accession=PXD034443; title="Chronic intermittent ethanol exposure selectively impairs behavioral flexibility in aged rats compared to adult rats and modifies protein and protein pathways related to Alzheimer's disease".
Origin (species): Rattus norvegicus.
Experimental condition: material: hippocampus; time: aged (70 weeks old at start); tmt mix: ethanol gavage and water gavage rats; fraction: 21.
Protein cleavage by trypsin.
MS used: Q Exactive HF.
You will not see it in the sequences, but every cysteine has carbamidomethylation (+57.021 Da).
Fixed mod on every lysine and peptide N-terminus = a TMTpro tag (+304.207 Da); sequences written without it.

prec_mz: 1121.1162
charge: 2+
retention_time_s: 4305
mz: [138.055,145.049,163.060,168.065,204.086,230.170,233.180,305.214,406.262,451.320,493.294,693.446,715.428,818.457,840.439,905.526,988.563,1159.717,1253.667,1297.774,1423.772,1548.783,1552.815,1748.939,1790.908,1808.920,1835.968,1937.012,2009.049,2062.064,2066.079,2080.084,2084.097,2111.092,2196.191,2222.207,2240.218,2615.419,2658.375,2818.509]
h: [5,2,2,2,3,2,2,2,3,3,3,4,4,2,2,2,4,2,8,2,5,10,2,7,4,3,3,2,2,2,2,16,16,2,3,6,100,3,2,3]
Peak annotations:
- 305.214: intact tag
- 406.262: b1
- 451.320: y1
- 493.294: b2
- 693.446: y3
- 818.457: b5
- 988.563: b7
- 1253.667: y9
- 1423.772: y11
- 1548.783: b13
- 1552.815: y12
- 1748.939: y14
- 1790.908: b15
- 1835.968: y15
Top hit: TSPVEGLPGTAPDLEK, carrying a sodium ion in place of a proton (+21.982 Da) at an undetermined site
Reliability: possible
Observed mass: 2240.218 Da